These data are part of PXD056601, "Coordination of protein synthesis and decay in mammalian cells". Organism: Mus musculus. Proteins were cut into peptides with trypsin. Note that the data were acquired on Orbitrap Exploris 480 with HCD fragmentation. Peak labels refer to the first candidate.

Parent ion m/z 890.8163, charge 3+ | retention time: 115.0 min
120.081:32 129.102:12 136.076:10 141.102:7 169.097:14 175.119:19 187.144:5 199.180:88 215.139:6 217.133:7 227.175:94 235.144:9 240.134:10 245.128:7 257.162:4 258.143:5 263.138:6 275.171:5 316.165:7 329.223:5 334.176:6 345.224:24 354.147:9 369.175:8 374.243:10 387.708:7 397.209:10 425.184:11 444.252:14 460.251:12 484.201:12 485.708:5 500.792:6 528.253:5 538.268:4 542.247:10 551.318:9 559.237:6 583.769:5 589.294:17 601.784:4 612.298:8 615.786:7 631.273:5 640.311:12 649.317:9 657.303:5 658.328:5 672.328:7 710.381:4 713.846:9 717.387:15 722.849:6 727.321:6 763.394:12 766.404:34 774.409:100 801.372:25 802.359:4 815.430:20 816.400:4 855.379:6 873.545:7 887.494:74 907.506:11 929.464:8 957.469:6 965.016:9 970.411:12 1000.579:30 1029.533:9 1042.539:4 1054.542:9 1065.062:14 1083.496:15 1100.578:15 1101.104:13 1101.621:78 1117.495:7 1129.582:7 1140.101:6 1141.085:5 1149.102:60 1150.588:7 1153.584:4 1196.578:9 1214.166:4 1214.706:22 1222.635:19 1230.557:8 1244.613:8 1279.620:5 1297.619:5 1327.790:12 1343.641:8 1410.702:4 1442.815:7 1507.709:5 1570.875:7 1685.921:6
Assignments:
y1+ 175.119
y3+ 345.224
y4+ 460.251
y5+ 589.294
y6+ 717.387
y7+ 774.409
y7++ 387.708
y8+ 887.494
y8++ 444.252
y9+ 1000.579
y9++ 500.792
y10+ 1101.621
y10++ 551.318
y11+ 1214.706
y12+ 1327.790
y13+ 1442.815
y14+ 1570.875
y15+ 1685.921
y16++ 907.506
y17++ 965.016
y18++ 1029.533
y19++ 1065.062
y21++ 1149.102
y21+++ 766.404
y22++ 1222.635
y22+++ 815.430
b2+ 227.175
b3+ 374.243
b12+ 1343.641
b12++ 672.328
y2-NH3+ 257.162
y21-H2O++ 1140.101
a2+ 199.180
PA-CO internal 141.102
PA internal 169.097
IT-CO internal 187.144
IT internal 215.139
FP-CO internal 217.133
PAA internal 240.134
FP internal 245.128
KE internal 258.143
FPA internal 316.165
PAAE internal 369.175
PAAED internal 484.201
PAAEDK internal 612.298
immonium F 120.081
Match: IIFPAAEDKDQDLITIIGKEDAVR - almost certain, 99%
Mods: none
Error: -0.2 ppm
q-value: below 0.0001
Protein: Vigilin (Hdlbp, Q8VDJ3)
Residues: 761-784
Organism: Mus musculus
Observed mass: 2669.427 Da
Residues whose order the peaks leave open: P4-A5, A22-V23